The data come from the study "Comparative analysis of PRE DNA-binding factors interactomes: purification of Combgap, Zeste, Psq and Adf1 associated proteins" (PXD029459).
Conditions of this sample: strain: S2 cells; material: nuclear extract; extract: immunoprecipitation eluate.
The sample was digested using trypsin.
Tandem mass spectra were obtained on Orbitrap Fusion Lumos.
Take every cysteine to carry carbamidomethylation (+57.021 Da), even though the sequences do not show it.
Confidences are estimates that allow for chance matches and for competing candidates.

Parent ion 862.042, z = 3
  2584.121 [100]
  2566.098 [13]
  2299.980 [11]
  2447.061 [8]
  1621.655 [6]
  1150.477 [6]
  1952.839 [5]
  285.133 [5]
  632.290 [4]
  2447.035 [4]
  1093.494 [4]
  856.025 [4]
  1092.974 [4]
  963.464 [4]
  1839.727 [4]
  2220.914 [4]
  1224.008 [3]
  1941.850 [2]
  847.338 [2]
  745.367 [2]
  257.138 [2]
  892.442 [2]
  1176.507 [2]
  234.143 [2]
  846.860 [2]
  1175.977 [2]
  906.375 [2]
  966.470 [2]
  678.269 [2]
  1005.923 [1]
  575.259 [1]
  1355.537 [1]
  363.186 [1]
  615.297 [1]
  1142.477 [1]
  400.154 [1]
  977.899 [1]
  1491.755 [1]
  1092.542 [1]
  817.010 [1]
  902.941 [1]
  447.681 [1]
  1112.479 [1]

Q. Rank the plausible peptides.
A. HFDGGEHNAQFDHEAFLGPDESK
Confidence in the match: confident

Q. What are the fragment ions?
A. 234.143 = y2, 257.138 = a2, 285.133 = b2, 363.186 = y3, 400.154 = b3, 447.681 = b8++, 575.259 = y5, 615.297 = y11++, 632.290 = y6, 678.269 = b12++, 745.367 = y7, 856.025 = parent-H2O+++, 892.442 = y8, 963.464 = y9, 1092.542 = y10, 1092.974 = y20++, 1150.477 = y21++, 1175.977 = b21++, 1224.008 = y22++, 1355.537 = b12, 1621.655 = b14, 1839.727 = b16, 1941.850 = y17, 1952.839 = b17, 2299.980 = y21, 2447.061 = y22

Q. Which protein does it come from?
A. Reticulocalbin-3 (scf, Q9W0H8), residues 45 to 67.

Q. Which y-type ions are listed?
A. y2, y3, y5, y6, y7, y8, y9, y10, y11, y17, y20, y21 and y22.